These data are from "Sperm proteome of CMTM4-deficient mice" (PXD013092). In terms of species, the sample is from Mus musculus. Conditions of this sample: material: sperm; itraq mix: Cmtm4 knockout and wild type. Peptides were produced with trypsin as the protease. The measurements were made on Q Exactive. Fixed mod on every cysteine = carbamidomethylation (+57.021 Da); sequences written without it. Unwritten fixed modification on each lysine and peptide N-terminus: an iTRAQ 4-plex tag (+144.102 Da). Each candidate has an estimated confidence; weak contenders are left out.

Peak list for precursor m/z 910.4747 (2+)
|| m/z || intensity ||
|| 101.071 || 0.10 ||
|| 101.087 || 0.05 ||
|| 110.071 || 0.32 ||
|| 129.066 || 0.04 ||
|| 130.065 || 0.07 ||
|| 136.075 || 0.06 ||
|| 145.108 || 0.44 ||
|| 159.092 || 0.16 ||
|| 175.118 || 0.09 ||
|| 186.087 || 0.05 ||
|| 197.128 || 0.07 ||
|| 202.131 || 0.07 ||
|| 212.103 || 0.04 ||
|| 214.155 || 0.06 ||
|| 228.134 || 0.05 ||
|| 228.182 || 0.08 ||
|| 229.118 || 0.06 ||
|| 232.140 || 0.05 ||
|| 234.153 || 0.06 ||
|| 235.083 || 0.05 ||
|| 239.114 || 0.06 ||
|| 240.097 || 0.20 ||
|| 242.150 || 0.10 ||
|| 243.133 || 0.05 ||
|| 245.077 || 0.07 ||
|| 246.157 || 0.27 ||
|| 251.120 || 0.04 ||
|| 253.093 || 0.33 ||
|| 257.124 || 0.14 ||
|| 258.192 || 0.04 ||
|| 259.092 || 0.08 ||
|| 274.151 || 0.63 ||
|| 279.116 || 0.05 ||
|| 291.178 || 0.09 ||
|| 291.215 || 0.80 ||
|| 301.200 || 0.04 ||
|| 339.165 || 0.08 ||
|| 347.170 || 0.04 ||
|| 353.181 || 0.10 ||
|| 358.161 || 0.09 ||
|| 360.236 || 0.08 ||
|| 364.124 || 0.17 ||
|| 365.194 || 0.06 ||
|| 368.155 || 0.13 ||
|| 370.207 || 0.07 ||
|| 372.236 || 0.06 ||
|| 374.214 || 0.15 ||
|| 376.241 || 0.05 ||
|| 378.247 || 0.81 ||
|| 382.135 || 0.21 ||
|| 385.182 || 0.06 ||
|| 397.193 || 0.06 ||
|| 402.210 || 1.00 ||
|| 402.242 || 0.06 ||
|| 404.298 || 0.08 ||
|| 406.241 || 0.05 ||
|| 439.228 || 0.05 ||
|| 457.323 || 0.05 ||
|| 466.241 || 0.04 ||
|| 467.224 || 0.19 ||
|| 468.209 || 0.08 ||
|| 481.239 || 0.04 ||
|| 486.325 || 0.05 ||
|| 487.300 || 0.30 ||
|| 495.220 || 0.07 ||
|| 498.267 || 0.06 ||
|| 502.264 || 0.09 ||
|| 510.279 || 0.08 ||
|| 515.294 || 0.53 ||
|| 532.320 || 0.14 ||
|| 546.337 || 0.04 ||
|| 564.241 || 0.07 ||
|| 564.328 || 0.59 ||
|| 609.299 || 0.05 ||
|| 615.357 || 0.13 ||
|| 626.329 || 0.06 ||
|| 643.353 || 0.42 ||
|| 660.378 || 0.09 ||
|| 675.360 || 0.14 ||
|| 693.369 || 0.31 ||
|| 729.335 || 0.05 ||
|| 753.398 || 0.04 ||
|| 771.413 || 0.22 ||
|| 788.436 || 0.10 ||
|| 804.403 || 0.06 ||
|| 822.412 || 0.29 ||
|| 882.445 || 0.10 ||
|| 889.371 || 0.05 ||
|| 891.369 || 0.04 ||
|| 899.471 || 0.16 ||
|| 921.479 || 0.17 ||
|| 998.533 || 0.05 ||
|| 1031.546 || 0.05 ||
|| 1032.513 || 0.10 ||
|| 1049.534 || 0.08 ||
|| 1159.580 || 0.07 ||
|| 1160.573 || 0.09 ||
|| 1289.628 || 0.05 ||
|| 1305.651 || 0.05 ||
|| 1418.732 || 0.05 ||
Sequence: EQLQQQVEEWSK (99%)
Modified residues: only the fixed ones | Explained intensity: 66% | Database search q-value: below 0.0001 | Source protein: Transport and Golgi organization protein 1 homolog (Mia3, Q8BI84) | Position in protein: 1388-1399 | Species: Mus musculus | Neutral mass: 1818.935 Da | Residues the ladder does not order: none
Ions assigned: 291.215 -> y1, 378.247 -> y2, 564.328 -> y3, 693.369 -> y4, 822.412 -> y5, 921.479 -> y6, 1049.534 -> y7, 1305.651 -> y9, 1418.732 -> y10, 274.151 -> b1, 402.210 -> b2, 515.294 -> b3, 643.353 -> b4, 771.413 -> b5, 899.471 -> b6, 998.533 -> b7, 360.236 -> y2-H2O, 675.360 -> y4-H2O, 804.403 -> y5-H2O, 1032.513 -> y7-NH3, 1159.580 -> y8-H2O, 1160.573 -> y8-NH3, 385.182 -> b2-NH3, 498.267 -> b3-NH3, 626.329 -> b4-NH3, 753.398 -> b5-H2O, 882.445 -> b6-NH3, 246.157 -> a1, 374.214 -> a2, 487.300 -> a3, 615.357 -> a4, 214.155 -> int QL-CO, 228.134 -> int QV, 229.118 -> int VE, 242.150 -> int QL, 257.124 -> int QQ, 259.092 -> int EE, 358.161 -> int VEE, 370.207 -> int QLQ, 101.071 -> Imm-Q, 159.092 -> Imm-W, 145.108 -> intact tag